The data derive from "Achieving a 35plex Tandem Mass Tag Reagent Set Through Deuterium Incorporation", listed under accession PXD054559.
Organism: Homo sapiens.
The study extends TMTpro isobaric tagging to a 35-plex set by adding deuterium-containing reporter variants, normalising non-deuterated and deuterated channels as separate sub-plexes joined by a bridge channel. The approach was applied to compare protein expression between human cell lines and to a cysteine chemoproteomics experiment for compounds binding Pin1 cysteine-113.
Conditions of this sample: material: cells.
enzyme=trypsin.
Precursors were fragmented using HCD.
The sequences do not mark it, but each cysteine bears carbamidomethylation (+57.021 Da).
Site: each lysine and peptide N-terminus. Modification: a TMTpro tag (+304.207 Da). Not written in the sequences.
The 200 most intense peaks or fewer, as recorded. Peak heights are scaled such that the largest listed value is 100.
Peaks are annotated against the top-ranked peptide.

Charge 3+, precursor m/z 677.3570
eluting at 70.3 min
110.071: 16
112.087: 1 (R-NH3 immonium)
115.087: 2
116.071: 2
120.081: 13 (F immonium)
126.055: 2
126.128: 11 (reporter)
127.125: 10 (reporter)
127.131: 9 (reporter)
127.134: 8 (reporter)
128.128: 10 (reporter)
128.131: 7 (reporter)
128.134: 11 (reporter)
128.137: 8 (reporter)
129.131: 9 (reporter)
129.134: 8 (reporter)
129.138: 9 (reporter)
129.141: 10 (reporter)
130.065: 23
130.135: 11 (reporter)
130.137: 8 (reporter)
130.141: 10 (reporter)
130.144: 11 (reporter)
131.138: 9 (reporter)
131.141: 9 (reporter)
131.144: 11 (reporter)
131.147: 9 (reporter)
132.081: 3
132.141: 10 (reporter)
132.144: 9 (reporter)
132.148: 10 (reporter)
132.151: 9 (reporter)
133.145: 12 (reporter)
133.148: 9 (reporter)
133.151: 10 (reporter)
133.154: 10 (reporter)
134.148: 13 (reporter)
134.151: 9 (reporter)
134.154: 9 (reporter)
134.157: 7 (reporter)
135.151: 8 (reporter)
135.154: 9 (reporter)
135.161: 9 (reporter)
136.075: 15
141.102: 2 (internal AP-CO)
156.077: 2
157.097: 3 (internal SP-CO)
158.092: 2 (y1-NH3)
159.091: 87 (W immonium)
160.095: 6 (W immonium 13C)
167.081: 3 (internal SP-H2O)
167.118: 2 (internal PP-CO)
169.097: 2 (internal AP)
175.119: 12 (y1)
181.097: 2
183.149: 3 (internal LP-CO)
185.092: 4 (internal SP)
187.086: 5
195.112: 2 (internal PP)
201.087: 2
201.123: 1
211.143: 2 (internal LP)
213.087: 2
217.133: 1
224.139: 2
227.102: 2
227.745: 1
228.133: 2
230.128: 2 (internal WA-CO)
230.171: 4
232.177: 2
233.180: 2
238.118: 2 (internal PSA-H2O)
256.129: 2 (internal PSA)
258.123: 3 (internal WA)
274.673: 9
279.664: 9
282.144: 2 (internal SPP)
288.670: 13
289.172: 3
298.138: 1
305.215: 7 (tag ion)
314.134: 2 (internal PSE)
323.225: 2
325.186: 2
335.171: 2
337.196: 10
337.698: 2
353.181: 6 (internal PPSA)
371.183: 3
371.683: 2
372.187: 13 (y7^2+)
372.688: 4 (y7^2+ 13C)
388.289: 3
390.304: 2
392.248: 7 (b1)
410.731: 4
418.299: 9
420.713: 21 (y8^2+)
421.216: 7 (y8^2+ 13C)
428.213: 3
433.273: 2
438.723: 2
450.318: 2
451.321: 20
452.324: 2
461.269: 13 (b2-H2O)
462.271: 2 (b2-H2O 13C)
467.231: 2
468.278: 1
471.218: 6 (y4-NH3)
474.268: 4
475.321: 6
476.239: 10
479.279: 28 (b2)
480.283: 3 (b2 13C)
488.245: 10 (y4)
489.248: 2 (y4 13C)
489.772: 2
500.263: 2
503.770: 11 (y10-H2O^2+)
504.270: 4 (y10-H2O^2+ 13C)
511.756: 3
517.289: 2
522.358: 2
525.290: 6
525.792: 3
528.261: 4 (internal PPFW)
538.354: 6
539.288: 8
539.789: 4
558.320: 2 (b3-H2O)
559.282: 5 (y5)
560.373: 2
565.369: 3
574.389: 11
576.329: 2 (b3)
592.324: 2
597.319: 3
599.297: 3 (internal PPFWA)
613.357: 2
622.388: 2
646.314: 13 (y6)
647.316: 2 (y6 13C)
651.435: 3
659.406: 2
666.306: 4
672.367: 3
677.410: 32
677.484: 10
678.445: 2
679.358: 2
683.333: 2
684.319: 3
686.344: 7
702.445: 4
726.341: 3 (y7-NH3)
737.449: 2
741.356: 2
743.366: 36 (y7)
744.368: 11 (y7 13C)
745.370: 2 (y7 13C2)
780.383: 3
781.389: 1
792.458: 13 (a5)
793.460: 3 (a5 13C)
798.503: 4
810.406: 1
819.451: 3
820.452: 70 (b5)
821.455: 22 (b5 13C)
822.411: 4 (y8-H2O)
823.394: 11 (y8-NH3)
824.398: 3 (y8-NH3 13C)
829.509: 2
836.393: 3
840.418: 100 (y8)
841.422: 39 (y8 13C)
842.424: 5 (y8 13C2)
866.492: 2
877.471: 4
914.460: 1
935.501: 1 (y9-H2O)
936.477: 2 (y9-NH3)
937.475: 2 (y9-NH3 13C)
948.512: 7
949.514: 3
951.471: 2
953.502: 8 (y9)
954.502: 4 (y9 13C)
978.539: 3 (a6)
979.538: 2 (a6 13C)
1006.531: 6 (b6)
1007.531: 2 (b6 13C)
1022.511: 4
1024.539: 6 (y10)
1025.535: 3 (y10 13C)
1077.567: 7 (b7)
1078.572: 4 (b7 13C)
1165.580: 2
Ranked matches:
- SSPPFWALPPSAPSER, good, 90%
Modifications: only the fixed ones; Cleavages seen: 12 of 15; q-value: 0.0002; Taxon: Homo sapiens; Order taken from the database: P4-F5, P13-E15